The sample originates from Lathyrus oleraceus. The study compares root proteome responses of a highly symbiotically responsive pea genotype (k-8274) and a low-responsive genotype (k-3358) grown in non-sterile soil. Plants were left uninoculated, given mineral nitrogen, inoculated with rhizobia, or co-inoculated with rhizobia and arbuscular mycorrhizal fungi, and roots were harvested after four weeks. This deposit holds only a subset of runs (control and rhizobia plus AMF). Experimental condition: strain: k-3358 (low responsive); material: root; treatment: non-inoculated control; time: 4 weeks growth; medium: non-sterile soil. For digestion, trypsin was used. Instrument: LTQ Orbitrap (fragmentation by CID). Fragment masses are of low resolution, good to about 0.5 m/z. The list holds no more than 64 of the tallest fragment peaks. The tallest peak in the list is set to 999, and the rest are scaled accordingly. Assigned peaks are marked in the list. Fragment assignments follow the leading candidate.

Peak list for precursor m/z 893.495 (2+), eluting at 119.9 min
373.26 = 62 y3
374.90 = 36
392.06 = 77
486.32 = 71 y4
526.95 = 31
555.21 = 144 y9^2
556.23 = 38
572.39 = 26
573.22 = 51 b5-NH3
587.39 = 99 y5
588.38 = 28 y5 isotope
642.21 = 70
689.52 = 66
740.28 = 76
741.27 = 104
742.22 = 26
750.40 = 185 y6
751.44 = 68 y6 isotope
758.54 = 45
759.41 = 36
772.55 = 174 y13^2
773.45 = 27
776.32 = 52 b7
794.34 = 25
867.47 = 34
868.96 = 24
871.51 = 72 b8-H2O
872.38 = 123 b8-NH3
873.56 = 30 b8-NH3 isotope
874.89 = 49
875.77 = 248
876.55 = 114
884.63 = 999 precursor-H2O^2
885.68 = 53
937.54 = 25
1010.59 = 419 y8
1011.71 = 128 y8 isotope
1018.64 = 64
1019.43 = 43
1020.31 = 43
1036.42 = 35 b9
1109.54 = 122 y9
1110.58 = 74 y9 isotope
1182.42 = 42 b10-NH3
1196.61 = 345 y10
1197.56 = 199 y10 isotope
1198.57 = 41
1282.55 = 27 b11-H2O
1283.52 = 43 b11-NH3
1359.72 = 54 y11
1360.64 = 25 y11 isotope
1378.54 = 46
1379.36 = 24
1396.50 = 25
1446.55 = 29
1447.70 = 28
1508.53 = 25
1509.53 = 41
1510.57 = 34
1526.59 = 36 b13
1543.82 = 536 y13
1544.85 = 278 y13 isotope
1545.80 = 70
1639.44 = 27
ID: QNPSYSVLFYTIILK
How sure: 0.99
Competing matches: nothing close
Modified residues: none; Formula: C86H132N18O23; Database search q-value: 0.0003; Measured neutral mass: 1784.975 Da